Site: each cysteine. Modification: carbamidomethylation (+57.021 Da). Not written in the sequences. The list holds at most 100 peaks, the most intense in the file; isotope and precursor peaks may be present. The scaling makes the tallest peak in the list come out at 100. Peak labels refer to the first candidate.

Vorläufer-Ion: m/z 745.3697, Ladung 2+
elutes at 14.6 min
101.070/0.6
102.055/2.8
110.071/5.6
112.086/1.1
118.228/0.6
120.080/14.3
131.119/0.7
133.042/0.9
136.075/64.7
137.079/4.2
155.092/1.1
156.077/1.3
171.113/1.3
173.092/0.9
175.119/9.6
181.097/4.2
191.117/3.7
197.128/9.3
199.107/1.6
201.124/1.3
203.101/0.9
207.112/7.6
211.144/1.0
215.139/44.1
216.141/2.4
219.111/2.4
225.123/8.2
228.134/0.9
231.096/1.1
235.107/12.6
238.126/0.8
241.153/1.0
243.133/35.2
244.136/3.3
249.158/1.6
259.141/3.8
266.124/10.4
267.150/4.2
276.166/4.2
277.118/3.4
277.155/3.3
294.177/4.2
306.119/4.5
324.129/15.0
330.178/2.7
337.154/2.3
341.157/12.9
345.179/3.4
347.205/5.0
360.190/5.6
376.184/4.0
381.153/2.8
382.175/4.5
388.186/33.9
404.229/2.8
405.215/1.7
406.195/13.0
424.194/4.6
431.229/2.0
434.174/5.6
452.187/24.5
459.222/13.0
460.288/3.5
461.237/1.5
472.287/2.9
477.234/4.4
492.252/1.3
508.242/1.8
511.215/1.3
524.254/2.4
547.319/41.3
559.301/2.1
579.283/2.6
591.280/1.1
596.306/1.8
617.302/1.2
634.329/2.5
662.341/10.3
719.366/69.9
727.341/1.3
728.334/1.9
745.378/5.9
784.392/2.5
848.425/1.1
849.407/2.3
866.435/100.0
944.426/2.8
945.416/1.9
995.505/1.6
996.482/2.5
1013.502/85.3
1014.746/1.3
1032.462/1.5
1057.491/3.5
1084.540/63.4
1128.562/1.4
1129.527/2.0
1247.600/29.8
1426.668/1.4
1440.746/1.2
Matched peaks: 175.119: y1, 276.166: y2, 347.205: y3, 460.288: y4, 547.319: y5, 662.341: y6, 719.366: y7, 360.190: y7^2, 866.435: y8, 1013.502: y9, 1084.540: y10, 1247.600: y11, 243.133: b2, 406.195: b3, 477.234: b4, 259.141: y2-NH3, 330.178: y3-NH3, 848.425: y8-H2O, 849.407: y8-NH3, 996.482: y9-NH3, 225.123: b2-H2O, 388.186: b3-H2O, 459.222: b4-H2O, 102.055: a1, 215.139: a2, 173.092: int AT, 191.117: int AF-CO, 201.124: int SL, 207.112: int YA-CO, 219.111: int AF, 235.107: int YA, 249.158: int LY-CO, 277.155: int LY, 382.175: int YAF, 112.086: immonium R-NH3, 120.080: immonium F, 136.075: immonium Y, 137.079: immonium Y M+1, 216.141: a2 M+1, 244.136: b2 M+1
Rank 1: ELYAFFGDSLATR
Match probability: 0.99
Mods: none | Monoisotopic mass: 1488.7249 Da | Share of listed intensity explained: 79% | Cleavages seen: 11 of 12 | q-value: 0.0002 | Measured neutral mass: 1488.725 Da | Residues whose order the peaks leave open: E1-L2

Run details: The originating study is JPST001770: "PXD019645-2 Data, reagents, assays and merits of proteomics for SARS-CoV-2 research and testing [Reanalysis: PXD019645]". The protease here was trypsin. The instrument was Orbitrap Fusion Lumos.